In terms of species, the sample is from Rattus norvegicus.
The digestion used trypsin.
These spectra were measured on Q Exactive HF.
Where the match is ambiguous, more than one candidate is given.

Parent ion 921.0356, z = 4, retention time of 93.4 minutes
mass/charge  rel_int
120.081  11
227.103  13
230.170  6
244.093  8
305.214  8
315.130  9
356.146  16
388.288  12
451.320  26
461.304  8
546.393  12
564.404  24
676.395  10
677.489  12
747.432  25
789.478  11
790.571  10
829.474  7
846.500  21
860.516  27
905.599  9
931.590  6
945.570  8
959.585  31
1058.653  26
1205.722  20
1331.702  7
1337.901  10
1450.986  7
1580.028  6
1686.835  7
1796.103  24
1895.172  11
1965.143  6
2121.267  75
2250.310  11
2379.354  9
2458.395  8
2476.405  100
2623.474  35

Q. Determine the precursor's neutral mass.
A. The calculation (m/z − 1.00728) × 4 returns 3680.113 Da.

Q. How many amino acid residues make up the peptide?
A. 24 residues long.

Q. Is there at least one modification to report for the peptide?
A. Yes. Modification entry: a TMTpro tag on K2, a TMTpro tag on K19 and a TMTpro tag on K24.

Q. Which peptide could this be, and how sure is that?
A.
1. IK(tmtpro)NEAVVFPEEPEVSEELK(tmtpro)DLILK(tmtpro) [confident, 99%]

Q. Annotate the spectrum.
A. 451.320 [y1], 564.404 [y2], 677.489 [y3], 790.571 [y4], 905.599 [y5], 1337.901 [y6], 1450.986 [y7], 1580.028 [y8], 1796.103 [y10], 1895.172 [y11], 2121.267 [y13], 2250.310 [y14], 2379.354 [y15], 2476.405 [y16], 2623.474 [y17], 546.393 [b2], 789.478 [b4], 860.516 [b5], 959.585 [b6], 1058.653 [b7], 1205.722 [b8], 2458.395 [y16-H2O], 931.590 [a6], 227.103 [PE internal], 244.093 [NE internal], 315.130 [NEA internal], 356.146 [PEE internal], 676.395 [K(tmtpro)NE internal], 747.432 [K(tmtpro)NEA internal], 120.081 [F immonium], 305.214 [tag ion]

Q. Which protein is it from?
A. Calcium/calmodulin-dependent protein kinase kinase 1 (Camkk1, P97756), residues 365 to 388.

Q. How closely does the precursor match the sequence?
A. Theory gives m/z 921.0350; the error is then +0.6 ppm.

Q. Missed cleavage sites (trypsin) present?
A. Number missed: 2, directly after K2 and K19.